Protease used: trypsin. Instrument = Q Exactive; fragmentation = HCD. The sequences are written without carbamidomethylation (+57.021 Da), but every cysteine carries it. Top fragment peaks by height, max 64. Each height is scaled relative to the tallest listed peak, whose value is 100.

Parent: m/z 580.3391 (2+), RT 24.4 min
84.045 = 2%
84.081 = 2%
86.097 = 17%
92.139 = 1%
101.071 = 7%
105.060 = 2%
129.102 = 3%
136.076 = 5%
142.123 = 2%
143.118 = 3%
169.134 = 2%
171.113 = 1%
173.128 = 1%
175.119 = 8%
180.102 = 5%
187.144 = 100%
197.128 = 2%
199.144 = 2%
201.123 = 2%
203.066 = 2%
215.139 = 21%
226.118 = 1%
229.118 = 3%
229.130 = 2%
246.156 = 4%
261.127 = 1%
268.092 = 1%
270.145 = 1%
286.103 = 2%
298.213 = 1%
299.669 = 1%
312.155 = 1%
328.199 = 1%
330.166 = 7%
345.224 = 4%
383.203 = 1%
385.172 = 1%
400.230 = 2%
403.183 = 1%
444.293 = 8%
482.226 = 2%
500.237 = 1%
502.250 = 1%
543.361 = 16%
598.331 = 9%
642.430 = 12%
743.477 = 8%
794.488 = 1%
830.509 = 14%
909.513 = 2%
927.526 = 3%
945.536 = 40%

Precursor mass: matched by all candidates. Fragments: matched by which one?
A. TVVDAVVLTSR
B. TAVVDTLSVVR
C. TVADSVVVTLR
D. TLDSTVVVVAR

D
The b and y ion matches total 2 for A, 1 for B, 2 for C and 11 for D.

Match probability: 99%
Assignments:
175.119 y1 +R
246.156 y2 +A
345.224 y3 +V
444.293 y4 +V
543.361 y5 +V
642.430 y6 +V
743.477 y7 +T
830.509 y8 +S
945.536 y9 +D
215.139 b2 +TL
330.166 b3 +D
229.130 y2-NH3
328.199 y3-NH3
927.526 y9-H2O
197.128 b2-H2O
312.155 b3-H2O
500.237 b5-H2O
187.144 a2
143.118 VA-CO internal
171.113 VA internal
173.128 TV-CO internal
199.144 VV internal
201.123 TV internal
203.066 DS internal
229.118 LD internal
298.213 VVV internal
403.183 DSTV internal
86.097 L/I immonium